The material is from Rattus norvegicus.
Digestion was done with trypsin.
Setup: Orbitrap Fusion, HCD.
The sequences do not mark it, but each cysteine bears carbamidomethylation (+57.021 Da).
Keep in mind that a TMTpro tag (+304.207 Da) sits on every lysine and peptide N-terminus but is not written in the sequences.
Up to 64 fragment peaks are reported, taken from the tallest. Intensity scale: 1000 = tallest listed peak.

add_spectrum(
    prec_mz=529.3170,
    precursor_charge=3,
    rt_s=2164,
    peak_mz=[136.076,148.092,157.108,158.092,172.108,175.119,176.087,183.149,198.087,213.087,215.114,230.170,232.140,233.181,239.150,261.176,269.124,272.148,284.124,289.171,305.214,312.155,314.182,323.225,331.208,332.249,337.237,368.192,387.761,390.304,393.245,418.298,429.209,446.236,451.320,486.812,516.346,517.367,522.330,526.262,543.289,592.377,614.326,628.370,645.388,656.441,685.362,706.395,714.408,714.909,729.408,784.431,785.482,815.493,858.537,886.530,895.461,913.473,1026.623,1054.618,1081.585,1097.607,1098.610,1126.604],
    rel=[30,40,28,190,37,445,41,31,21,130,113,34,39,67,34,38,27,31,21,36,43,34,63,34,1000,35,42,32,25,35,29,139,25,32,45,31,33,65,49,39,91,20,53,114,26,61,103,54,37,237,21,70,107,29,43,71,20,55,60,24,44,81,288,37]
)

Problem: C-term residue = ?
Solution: R = arginine.

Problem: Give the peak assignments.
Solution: 175.12 = y1, 232.14 = y2, 331.21 = y3, 446.24 = y4, 543.29 = y5, 272.15 = y5(2+), 614.33 = y6, 685.36 = y7, 784.43 = y8, 913.47 = y9, 418.30 = b1, 517.37 = b2, 337.24 = b3(2+), 486.81 = b6(2+), 522.33 = b7(2+), 628.37 = b9(2+), 157.11 = y1-H2O, 158.09 = y1-NH3, 215.11 = y2-NH3, 314.18 = y3-NH3, 429.21 = y4-NH3, 526.26 = y5-NH3, 895.46 = y9-H2O, 656.44 = b3-NH3, 785.48 = b4-NH3, 393.25 = b4-NH3(2+), 1026.62 = b7-NH3, 390.30 = a1, 213.09 = int PD, 284.12 = int APD, 312.16 = int PDV, 305.21 = intact tag

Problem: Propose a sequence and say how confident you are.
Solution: LVREVAAPDVGR
Reliability: near certain
Lower-ranked matches: none close

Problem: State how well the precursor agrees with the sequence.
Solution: theoretical_mz=529.3164; error=+1.2 ppm.

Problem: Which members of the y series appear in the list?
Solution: y1, y2, y3, y4, y5, y6, y7, y8 and y9.

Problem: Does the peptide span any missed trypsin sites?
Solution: 1; cleavage was missed after R3.